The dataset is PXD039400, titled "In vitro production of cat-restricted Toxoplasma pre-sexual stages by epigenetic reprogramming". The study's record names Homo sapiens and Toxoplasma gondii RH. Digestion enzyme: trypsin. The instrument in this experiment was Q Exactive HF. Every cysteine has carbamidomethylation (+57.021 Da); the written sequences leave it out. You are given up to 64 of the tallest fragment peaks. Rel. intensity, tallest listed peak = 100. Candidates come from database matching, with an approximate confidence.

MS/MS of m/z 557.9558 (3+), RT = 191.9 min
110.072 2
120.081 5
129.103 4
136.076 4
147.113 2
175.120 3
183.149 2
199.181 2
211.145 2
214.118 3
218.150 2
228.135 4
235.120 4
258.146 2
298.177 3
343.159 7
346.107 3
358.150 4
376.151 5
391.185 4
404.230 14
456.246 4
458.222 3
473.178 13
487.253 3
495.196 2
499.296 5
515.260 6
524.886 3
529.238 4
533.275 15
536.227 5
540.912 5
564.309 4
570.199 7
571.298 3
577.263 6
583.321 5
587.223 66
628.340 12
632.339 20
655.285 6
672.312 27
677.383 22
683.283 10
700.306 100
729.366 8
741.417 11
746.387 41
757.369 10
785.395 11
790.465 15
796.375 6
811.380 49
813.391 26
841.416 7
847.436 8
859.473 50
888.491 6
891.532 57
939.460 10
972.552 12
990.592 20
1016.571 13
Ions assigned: y1 (147.113), y2 (218.150), y3 (404.230), y4 (533.275), y5 (632.339), y6 (746.387), y7 (859.473), y8 (972.552), b3 (358.150), b4 (473.178), b5 (587.223), b6 (700.306), b7 (813.391), y1-H2O (129.103), y4-H2O (515.260), b5-NH3 (570.199), b6-NH3 (683.283), a6 (672.312), a7 (785.395), internal NV (214.118), internal NL (228.135), internal DNL (343.159), internal DNLL (456.246), internal NVEW (529.238), imm. H (110.072), imm. Y (136.076)
Best hit: HGYDNLLLNVEWAK
Assignment confidence: 99%
Molecular formula: C77H114N20O22; Calculated mass: 1670.8417 Da; Mass error: +2.3 ppm; Explained intensity: 58%; Backbone bonds with an ion: 11 of 13; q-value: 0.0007; Source protein: Eukaryotic translation initiation factor 3 subunit G (BN1205_013280, A0A0F7UU07); Taxon: Toxoplasma gondii; Measured neutral mass: 1670.846 Da; Order taken from the database: H1-Y3